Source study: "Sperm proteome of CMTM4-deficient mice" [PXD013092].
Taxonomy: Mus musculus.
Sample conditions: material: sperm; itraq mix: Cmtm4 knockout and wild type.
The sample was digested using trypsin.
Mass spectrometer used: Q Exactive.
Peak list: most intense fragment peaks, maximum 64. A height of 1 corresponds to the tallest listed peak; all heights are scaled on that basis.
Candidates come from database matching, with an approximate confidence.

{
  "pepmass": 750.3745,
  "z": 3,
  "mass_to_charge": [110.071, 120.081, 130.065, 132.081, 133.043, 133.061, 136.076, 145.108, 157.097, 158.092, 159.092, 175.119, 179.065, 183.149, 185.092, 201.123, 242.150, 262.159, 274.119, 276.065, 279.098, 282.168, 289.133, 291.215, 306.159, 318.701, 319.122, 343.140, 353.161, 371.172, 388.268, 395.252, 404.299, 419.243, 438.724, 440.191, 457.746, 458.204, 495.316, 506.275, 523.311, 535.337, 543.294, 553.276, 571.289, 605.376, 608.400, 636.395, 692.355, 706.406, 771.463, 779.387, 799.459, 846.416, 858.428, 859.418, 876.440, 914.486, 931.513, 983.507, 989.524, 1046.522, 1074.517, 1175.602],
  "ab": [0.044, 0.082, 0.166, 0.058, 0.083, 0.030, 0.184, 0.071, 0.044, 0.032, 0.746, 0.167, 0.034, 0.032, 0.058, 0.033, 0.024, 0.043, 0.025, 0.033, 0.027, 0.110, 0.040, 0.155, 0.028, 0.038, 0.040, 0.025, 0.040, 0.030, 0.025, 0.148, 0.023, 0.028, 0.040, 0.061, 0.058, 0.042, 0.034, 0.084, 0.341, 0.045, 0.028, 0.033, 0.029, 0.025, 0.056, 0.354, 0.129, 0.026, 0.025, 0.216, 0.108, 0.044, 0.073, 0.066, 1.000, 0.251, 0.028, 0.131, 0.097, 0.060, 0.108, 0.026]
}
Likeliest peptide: (+144.10)-HIQLYDC(+57.02)WLPSWSLMR, 99%
PTMs: an iTRAQ 4-plex tag on the N-terminus and carbamidomethylation on C7 | Monoisotopic mass: 2248.1043 Da | Matched intensity: 83% | Source protein: Y-linked serine-like protease (Prssly, A0A060GQ68) | Protein positions: 368-383 | Species: Mus musculus | Order not fixed by the main ion series: none
Peak annotations: y1 (175.119) | y2 (306.159) | y3 (419.243) | y4 (506.275) | y5 (692.355) | y6 (779.387) | y7 (876.440) | y7++ (438.724) | y8 (989.524) | y9 (1175.602) | b1 (282.168) | b2 (395.252) | b3 (523.311) | b3++ (262.159) | b4 (636.395) | b4++ (318.701) | b5 (799.459) | b6 (914.486) | b6++ (457.746) | b7 (1074.517) | y1-NH3 (158.092) | y2-NH3 (289.133) | y7-H2O (858.428) | y7-NH3 (859.418) | a3 (495.316) | a4 (608.400) | a5 (771.463) | a7 (1046.522) | internal-PS-CO (157.097) | internal-PS (185.092) | internal-SL (201.123) | internal-IQ (242.150) | internal-SW (274.119) | internal-DC(+57.02) (276.065) | internal-YD (279.098) | internal-PSW-H2O (353.161) | internal-PSW (371.172) | internal-PSWS (458.204) | internal-PSWSL (571.289) | immonium H (110.071) | immonium C(cam) (133.043) | immonium Y (136.076) | immonium W (159.092) | cleaved tag (145.108)